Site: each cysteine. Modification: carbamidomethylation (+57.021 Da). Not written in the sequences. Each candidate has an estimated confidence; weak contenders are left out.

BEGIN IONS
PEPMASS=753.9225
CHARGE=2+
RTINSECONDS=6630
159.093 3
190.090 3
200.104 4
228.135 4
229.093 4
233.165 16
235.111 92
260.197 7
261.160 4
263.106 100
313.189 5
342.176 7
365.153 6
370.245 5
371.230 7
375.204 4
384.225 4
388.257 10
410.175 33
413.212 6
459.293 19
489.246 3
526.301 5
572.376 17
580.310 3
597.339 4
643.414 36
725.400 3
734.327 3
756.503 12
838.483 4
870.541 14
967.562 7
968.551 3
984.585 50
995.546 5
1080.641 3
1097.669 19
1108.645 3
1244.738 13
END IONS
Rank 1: M(diox)VFINNIALAQIK (85%); other (15%)
PTMs: dioxidation on M1
Chemical formula: C68H115N17O19S
Precursor mass error: +1.9 ppm
Precursor neutral mass: 1505.830 Da
Residues whose order the peaks leave open: M1-V2, I12-K13
Matched peaks: int(AQ) 200.104, int(IN) 228.135, int(NN) 229.093, int(FI-CO) 233.165, a2 235.111, y2 260.197, int(FI) 261.160, b2 263.106, int(LAQ) 313.189, int(INN) 342.176, y3-H2O 370.245, y3-NH3 371.230, int(FIN) 375.204, int(ALAQ) 384.225, y3 388.257, b3 410.175, int(NNIA) 413.212, y4 459.293, int(FINN) 489.246, y5 572.376, y6 643.414, y7 756.503, y8 870.541, y9-NH3 967.562, y9 984.585, y10-NH3 1080.641, y10 1097.669, y11 1244.738

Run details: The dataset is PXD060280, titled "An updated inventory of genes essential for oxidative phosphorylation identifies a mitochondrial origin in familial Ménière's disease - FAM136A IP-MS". Taxonomy: Homo sapiens. The peptides result from digestion with trypsin. These are HCD spectra acquired on Orbitrap Exploris 480.